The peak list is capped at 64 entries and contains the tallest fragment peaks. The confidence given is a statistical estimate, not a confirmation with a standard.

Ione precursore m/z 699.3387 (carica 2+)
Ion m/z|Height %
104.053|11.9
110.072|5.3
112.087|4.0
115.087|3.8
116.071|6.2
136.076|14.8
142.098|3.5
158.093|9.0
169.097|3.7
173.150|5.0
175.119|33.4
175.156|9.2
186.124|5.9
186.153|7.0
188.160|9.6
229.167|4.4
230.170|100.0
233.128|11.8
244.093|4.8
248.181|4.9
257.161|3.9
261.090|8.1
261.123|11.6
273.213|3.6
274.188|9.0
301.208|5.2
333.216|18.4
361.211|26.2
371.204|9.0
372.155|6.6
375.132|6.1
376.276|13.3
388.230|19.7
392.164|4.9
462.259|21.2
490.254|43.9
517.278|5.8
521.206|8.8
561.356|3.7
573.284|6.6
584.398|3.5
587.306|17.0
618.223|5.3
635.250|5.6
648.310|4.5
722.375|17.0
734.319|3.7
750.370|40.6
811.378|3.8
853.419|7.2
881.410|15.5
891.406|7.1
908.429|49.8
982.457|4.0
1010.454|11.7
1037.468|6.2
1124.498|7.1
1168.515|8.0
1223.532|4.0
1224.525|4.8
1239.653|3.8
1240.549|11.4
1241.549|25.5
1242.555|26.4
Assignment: (tmt)-MEPYMENVR
Probability: 99%
Modifications: a TMT 6/10/11-plex tag on the N-terminus; Molecular formula: C57[13C]4H97N14[15N]O18S2; Theoretical neutral mass: 1396.6682 Da; Backbone bonds with an ion: 8 of 8; From protein: Apolipoprotein A-Ia (apoa1a, O42363); Organism: Danio rerio; Measured neutral mass: 1396.663 Da; Residues the ladder does not order: none
What each peak is:
m/z 104.05: Imm-M
m/z 112.09: Imm-R-NH3
m/z 136.08: Imm-Y
m/z 158.09: y1-NH3
m/z 175.12: y1
m/z 230.17: tag ion
m/z 233.13: internal PY-CO
m/z 244.09: internal EN
m/z 257.16: y2-NH3
m/z 261.09: internal ME
m/z 261.12: internal PY
m/z 274.19: y2
m/z 333.22: a1
m/z 361.21: b1
m/z 371.20: y3-NH3
m/z 375.13: internal MEN
m/z 388.23: y3
m/z 392.16: internal PYM
m/z 462.26: a2
m/z 490.25: b2
m/z 517.28: y4
m/z 521.21: internal EPYM
m/z 587.31: b3
m/z 635.25: internal PYMEN
m/z 648.31: y5
m/z 722.38: a4
m/z 734.32: internal PYMENV
m/z 750.37: b4
m/z 811.38: y6
m/z 853.42: a5
m/z 881.41: b5
m/z 891.41: y7-NH3
m/z 908.43: y7
m/z 982.46: a6
m/z 1010.45: b6
m/z 1037.47: y8
m/z 1124.50: b7

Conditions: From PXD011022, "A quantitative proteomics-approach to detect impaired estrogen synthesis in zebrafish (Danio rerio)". Organism(s): Danio rerio. Sample conditions: material: testis; time: 21 days exposure. The sample was digested using trypsin. Instrument = Q Exactive.